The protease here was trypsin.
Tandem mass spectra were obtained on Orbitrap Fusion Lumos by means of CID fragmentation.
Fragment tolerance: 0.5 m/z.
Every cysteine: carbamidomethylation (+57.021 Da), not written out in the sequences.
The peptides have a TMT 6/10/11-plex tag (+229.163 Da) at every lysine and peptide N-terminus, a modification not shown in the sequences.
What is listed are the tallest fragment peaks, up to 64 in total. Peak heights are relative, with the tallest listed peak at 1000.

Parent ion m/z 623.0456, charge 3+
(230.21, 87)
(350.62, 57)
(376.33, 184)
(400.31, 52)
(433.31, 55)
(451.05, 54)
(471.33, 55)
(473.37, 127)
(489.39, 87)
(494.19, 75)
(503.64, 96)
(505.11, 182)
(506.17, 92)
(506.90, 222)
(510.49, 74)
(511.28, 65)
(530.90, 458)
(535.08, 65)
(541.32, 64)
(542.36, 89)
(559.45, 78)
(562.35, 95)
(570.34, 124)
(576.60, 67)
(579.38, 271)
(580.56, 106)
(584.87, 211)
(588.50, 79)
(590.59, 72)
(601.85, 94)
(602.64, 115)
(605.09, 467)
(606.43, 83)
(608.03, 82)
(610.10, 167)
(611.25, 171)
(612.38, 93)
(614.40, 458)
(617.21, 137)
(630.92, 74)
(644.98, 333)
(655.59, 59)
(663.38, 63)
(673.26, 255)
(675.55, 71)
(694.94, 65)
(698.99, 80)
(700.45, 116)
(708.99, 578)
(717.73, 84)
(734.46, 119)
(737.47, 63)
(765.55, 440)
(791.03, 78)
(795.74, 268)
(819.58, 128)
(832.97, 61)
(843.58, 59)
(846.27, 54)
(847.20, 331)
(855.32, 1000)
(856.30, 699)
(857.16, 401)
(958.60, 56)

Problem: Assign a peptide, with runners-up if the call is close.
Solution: GLAAIKFEGAIYR
ID confidence: almost certain

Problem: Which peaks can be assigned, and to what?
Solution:
855.32,y7
856.30,y7+i
708.99,b10^2
765.55,b11^2
644.98,b8^2
847.20,b12^2
579.38,y5
673.26,b9^2
506.90,b6^2
617.21,precursor-18^3
734.46,y11^2
562.35,y5-17
542.36,b4
698.99,y10^2
791.03,y12^2
663.38,y9^2
655.59,b5
433.31,y3-18
471.33,b3
400.31,b2

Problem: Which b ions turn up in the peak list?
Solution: b2, b3, b4, b5, b6, b8, b9, b10, b11 and b12.

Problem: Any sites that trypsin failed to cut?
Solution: 1, namely after K6.